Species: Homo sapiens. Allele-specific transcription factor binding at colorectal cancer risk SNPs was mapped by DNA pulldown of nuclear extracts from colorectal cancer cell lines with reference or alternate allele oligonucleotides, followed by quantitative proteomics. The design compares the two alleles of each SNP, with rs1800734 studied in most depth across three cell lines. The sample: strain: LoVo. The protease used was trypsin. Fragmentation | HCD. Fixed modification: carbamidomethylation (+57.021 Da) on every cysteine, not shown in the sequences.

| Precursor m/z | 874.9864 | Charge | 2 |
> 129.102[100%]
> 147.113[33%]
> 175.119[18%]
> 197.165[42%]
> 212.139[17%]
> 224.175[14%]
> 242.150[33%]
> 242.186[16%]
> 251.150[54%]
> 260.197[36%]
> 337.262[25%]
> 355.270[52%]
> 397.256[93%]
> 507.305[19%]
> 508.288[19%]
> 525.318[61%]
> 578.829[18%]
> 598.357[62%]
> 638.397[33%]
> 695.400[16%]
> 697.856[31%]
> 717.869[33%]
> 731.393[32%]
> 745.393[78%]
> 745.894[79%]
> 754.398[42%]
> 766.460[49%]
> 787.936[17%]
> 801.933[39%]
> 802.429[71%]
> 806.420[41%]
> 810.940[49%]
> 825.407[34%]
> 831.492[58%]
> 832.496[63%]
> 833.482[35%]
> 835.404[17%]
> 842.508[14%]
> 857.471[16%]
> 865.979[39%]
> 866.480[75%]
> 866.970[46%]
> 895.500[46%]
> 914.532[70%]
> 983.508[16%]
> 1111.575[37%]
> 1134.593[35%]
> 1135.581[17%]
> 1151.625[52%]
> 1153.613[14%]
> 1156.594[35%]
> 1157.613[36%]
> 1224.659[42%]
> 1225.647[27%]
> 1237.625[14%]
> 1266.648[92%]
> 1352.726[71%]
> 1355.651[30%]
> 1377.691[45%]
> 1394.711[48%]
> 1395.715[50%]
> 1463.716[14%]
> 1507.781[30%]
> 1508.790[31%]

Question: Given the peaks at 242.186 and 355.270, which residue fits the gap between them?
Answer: The peaks are 113.084 apart, matching leucine or isoleucine (L/I) with residue mass 113.084.

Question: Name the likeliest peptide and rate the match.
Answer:
  KLIQDQQEQIQHLK [very high]

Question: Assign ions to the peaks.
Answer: y(1)-H2O at 129.102, y(3) at 397.256, y(10) at 1266.648, y(12)-NH3++ at 745.894, b(12)++ at 745.393, parent-NH3++ at 866.480, b(11) at 1352.726, y(13)-NH3++ at 802.429, b(5) at 598.357, y(4) at 525.318, internal-HL at 251.150, y(9) at 1151.625, b(3) at 355.270, y(11) M+1 at 1395.715, y(6) at 766.460, y(13)++ at 810.940, y(11) at 1394.711, y(7) at 895.500, y(11)-NH3 at 1377.691, b(10) at 1224.659, y(12)++ at 754.398, parent-H2O++ at 865.979, b(13)++ at 801.933, b(9) at 1111.575, y(2) at 260.197, y(9)-NH3 at 1134.593, y(1) at 147.113, internal-IQ at 242.150, y(5) at 638.397, y(11)++ at 697.856, y(12) M+1 at 1508.790, y(12) at 1507.781, b(3)-H2O at 337.262, y(4)-H2O at 507.305, y(4)-NH3 at 508.288, b(8) at 983.508, b(2) at 242.186, b(2)-H2O at 224.175